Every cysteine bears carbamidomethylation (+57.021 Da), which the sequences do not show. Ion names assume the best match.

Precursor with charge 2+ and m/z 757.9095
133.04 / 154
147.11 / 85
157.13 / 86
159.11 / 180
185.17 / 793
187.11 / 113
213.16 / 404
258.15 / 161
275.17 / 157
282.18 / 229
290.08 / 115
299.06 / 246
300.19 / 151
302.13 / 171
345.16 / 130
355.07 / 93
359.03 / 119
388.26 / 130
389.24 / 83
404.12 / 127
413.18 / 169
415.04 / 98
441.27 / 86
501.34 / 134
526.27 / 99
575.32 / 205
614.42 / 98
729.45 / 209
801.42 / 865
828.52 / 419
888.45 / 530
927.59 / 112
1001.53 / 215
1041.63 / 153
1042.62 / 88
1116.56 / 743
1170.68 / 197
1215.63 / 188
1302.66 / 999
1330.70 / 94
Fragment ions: y1 at 147.11, y3 at 389.24, y4 at 575.32, y6 at 801.42, y7 at 888.45, y8 at 1001.53, y9 at 1116.56, y10 at 1215.63, y11 at 1302.66, b2 at 213.16, b3 at 300.19, y2-H2O at 258.15, b3-H2O at 282.18, a2 at 185.17, int. VS-CO at 159.11, int. VS at 187.11, int. SVD at 302.13, int. PEW at 413.18, int. PEWL at 526.27
Suggested sequence: IVSVDLSPEWLEK - 99%
Chemical formula: C70H111N15O22
Precursor mass error: +1.1 ppm
From protein: Gem-associated protein 5-like (LOC113507272, A0A7E5WYK4)
Location: 67-79
Precursor neutral mass: 1513.804 Da
Order not fixed by the main ion series: I1-V2, P8-E9, L11-E12

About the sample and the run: The study's record names Spodoptera frugiperda and Trichoplusia ni. The sample: strain: High Five; material: cells; extract: tryptic peptides, high pH reversed-phase prefractionated; method: MaxQuant Andromeda peak list, HCD FTMS. The sample was digested using trypsin. Fragments with a clear isotope pattern were recalculated as singly charged ions.